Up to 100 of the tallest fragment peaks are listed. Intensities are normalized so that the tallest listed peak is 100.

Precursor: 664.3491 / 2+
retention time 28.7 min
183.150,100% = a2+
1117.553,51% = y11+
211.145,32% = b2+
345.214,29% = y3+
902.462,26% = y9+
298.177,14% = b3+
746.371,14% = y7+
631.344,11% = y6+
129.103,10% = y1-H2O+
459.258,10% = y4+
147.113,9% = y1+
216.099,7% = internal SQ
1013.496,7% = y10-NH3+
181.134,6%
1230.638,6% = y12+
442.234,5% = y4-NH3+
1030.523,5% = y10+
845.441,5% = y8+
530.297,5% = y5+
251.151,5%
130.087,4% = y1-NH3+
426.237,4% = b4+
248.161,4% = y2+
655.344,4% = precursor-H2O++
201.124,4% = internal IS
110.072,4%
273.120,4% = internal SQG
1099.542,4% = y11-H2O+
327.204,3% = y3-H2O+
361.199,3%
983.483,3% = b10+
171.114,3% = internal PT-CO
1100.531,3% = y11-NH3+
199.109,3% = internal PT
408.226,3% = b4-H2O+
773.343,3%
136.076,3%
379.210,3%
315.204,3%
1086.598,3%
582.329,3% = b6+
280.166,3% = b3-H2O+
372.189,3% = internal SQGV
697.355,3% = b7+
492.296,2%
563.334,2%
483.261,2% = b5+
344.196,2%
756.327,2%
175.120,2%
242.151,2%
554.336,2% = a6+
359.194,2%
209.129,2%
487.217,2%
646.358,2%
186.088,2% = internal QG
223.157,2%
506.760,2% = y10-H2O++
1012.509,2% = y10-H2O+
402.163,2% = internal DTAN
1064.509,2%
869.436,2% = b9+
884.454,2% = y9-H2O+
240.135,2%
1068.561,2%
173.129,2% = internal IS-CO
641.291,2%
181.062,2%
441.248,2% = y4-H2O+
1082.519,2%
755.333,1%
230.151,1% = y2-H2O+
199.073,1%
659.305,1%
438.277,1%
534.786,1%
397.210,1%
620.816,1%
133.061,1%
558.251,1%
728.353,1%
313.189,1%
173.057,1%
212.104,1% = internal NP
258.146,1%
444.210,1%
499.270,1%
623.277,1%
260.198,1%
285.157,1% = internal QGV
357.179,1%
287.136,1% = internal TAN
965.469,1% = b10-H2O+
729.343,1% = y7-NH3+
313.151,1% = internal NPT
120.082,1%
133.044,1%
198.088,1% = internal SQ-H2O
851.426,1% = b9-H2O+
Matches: {"PISQGVDTANPTK": 0.99}
Error: +4.3 ppm
Matched intensity: 83%
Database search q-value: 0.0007
Precursor neutral mass: 1326.684 Da
Specificity: one end was not made by the enzyme

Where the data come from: In terms of species, the sample is from Homo sapiens. The digesting enzyme was trypsin. These are HCD spectra acquired on Q Exactive.